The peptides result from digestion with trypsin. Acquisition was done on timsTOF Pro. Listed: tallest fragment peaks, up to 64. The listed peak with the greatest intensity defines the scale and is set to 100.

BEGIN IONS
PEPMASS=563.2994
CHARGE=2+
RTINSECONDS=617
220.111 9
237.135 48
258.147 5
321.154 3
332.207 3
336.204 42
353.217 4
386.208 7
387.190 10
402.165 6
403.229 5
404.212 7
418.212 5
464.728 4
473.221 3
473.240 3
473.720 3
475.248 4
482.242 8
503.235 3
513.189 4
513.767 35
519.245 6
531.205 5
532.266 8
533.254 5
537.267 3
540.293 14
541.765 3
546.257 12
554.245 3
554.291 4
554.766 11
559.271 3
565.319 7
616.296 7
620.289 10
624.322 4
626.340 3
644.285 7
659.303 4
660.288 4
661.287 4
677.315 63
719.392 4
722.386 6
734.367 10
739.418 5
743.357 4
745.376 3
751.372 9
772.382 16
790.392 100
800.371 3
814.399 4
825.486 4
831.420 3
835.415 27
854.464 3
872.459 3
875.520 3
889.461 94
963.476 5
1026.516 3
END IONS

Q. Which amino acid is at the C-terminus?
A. Lysine (K)

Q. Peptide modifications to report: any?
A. Yes. Mods: deamidation on N7.

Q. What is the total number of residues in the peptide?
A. Length: 10 residues.

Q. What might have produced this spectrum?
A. VHVIGTN(deam)QEK
Chance of being right: 99%

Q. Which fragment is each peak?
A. 404.212 y3; 519.245 y4; 620.289 y5; 677.315 y6; 790.392 y7; 889.461 y8; 1026.516 y9; 513.767 y9++; 237.135 b2; 336.204 b3; 722.386 b7; 258.147 y2-H2O; 386.208 y3-H2O; 387.190 y3-NH3; 659.303 y6-H2O; 660.288 y6-NH3; 772.382 y7-H2O; 554.291 prec-H2O++; 402.165 int(GTN(deam)Q)

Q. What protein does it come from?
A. K Homology domain-containing protein (QVE165_LOCUS36290, A0A815K928, Adineta steineri), residues 1091 to 1100 (shared; other genes: 2).

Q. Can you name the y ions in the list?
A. y3, y4, y5, y6, y7, y8 and y9.

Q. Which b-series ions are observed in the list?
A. b2, b3 and b7.

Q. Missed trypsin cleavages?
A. There are none.